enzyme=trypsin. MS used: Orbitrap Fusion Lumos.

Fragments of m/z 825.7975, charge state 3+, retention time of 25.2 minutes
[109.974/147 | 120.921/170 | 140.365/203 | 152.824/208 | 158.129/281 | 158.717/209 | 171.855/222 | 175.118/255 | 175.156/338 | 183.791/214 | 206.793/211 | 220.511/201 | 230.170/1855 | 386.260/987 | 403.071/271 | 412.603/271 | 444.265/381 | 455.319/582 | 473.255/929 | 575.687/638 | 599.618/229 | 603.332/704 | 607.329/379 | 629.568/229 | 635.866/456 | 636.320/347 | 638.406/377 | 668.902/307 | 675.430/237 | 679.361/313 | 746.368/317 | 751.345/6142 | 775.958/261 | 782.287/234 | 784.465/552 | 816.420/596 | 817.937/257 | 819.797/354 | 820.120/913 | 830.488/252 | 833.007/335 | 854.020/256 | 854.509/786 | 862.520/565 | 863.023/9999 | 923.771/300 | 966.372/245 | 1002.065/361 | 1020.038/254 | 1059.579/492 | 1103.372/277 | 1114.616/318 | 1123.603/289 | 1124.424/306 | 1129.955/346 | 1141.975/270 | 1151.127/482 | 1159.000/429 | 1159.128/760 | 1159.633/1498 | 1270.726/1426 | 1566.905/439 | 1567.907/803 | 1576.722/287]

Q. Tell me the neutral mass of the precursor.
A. 2474.371 Da, which is the difference m/z − 1.00728 multiplied by 3.

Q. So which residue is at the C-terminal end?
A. Arginine [R].

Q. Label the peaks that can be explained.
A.
- y1, 175.118
- whole tag, 230.170
- int PK[TMT6plex], 455.319
- b2, 473.255
- b6^2+, 603.332
- y9^2+, 635.866
- b3, 636.320
- b4, 751.345
- y7, 816.420
- p-H2O^3+, 819.797
- p-NH3^3+, 820.120
- b8^2+, 830.488
- y11-H2O^2+, 854.020
- y11-NH3^2+, 854.509
- y11^2+, 863.023
- y13^2+, 1002.065
- y14^2+, 1059.579
- b14^2+, 1151.127
- y9, 1270.726

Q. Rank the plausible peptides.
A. [TMT6plex]-QDYDPK[TMT6plex]PK[TMT6plex]PSNEITR (confidence 99%)

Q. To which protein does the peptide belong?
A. Cordon-bleu ubiquitin-like domain-containing protein (COBLL1, A0ABI7ZK83), residues 839 to 853.